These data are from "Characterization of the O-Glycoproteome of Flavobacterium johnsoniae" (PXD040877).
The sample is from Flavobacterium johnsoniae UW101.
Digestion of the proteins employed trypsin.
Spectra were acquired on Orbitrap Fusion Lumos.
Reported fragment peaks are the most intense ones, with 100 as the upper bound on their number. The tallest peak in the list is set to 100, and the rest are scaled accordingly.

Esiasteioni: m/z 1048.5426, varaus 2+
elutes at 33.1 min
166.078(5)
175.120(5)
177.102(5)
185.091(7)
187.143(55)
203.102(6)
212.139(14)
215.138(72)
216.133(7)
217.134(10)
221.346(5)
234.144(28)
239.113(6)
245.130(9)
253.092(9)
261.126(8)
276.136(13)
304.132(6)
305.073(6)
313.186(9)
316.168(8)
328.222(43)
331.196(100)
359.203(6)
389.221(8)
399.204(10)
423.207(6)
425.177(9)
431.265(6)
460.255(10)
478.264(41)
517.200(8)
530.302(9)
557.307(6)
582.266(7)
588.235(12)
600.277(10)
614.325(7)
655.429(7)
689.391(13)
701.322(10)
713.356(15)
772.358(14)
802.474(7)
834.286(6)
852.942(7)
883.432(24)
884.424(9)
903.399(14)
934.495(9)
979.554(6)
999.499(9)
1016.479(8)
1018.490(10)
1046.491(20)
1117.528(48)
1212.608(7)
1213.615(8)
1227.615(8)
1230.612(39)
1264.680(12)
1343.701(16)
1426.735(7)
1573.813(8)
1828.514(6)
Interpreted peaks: 234.144 = y2 +SK; 331.196 = y3 +P; 478.264 = y4 +F; 979.554 = y8; 215.138 = b2 +TI; 328.222 = b3 +I; 530.302 = b5 +MA; 883.432 = b8 +THD; 1046.491 = b9 +Y; 1117.528 = b10 +A; 1230.612 = b11 +L; 1343.701 = b12 +L; 216.133 = y2-H2O; 313.186 = y3-H2O; 460.255 = y4-H2O; 689.391 = y6-CH4SO; 802.474 = y7-CH4SO; 1264.680 = y11-CH4SO; 1212.608 = b11-H2O; 1426.735 = b13-CH4SO; 187.143 = a2; 185.091 = internal-PS; 217.134 = internal-IM-CO; 239.113 = internal-TH; 245.130 = internal-IM; 253.092 = internal-HD; 261.126 = internal-LM[Oxidation]; 276.136 = internal-M[Oxidation]K; 304.132 = internal-MAT; 316.168 = internal-IMA; 389.221 = internal-LM[Oxidation]K; 423.207 = internal-M[Oxidation]KF; 425.177 = internal-ATHD; 517.200 = internal-THDY; 1213.615 = b11-H2O+i
Interpretation: TIIMATHDYALLM[Oxidation]KFPSK
Reliability: secure, 99%
Formula: C96H154N22O26S2; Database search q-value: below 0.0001; Protein: Cell division ATP-binding protein FtsE (Fjoh_2245, A5FHQ2); Position in protein: 215-232; Protein's organism: Flavobacterium johnsoniae; Observed mass: 2095.071 Da; Residues the ladder does not order: T1-I2, M4-A5, T6-D8, M13-K14, S17-K18